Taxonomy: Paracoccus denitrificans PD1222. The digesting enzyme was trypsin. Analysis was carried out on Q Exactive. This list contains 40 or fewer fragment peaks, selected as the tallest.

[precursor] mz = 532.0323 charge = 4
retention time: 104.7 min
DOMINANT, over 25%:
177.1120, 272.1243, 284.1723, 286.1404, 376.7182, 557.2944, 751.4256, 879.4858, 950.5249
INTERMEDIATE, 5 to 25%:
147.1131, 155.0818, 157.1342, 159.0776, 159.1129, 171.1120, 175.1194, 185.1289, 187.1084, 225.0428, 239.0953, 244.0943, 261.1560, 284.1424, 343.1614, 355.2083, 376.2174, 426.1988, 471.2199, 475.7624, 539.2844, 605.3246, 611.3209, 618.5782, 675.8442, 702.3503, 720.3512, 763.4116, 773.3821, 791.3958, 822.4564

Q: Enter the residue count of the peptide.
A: It contains 21 residues.

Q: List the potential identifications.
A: TGVEGLYAIGDVAGAPWLAHK (prob. 99%)

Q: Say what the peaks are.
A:
147.1131 → y1 +K
284.1723 → y2 +H
355.2083 → y3 +A
751.4256 → y6 +PWL
376.2174 → y6^2
822.4564 → y7 +A
879.4858 → y8 +G
950.5249 → y9 +A
475.7624 → y9^2
611.3209 → y12^2 +GDV
159.0776 → b2 +TG
557.2944 → b6
720.3512 → b7 +Y
791.3958 → b8 +A
426.1988 → b5-H2O
539.2844 → b6-H2O
702.3503 → b7-H2O
773.3821 → b8-H2O
157.1342 → AI-CO internal
171.1120 → GL internal
185.1289 → AI internal
272.1243 → GDV internal
284.1424 → PW internal
286.1404 → GVE internal
343.1614 → GVEG internal
605.3246 → PWLAH internal

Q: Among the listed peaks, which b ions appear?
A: b2, b6, b7 and b8.